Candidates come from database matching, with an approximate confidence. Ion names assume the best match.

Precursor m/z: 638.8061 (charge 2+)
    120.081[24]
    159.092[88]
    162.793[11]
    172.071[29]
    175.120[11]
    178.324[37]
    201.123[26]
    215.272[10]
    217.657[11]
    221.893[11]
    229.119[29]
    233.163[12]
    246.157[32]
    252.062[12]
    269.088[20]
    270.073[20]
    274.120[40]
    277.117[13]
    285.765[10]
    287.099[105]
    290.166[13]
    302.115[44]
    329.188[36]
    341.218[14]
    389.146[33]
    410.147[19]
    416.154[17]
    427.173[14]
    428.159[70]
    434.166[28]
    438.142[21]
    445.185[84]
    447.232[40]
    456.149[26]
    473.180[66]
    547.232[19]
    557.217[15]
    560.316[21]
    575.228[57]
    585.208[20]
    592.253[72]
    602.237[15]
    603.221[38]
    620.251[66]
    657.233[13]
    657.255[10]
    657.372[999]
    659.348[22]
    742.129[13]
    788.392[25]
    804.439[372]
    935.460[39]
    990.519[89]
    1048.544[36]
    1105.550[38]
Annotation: 175.120 is y1; 246.157 is y2; 447.232 is y4; 560.316 is y5; 657.372 is y6; 329.188 is y6²⁺; 804.439 is y7; 990.519 is y8; 1105.550 is y9; 172.071 is b2; 287.099 is b3; 473.180 is b4; 620.251 is b5; 269.088 is b3-H2O; 270.073 is b3-NH3; 456.149 is b4-NH3; 602.237 is b5-H2O; 603.221 is b5-NH3; 445.185 is a4; 592.253 is a5; 201.123 is int. LS; 274.120 is int. DW-CO; 302.115 is int. DW; 120.081 is F immonium; 159.092 is W immonium
Candidates:
1) GNDWFPLSNAR 99%
Chemical formula: C57H81N17O17
Mass error: -1.6 ppm
Explained intensity: 79%
Cleavages seen: 8 of 10
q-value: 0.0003
Neutral mass: 1275.598 Da
Stretches of unproven order: G1-N2, S8-N9

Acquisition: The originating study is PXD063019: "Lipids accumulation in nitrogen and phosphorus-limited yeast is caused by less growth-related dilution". Species listed for the study: Yarrowia lipolytica and Rhodotorula toruloides. Experimental condition: strain: IFO0880; material: cells; method: label-free data-dependent acquisition, Orbitrap Fusion Lumos. Cleaved with trypsin. How were the ions fragmented? By HCD.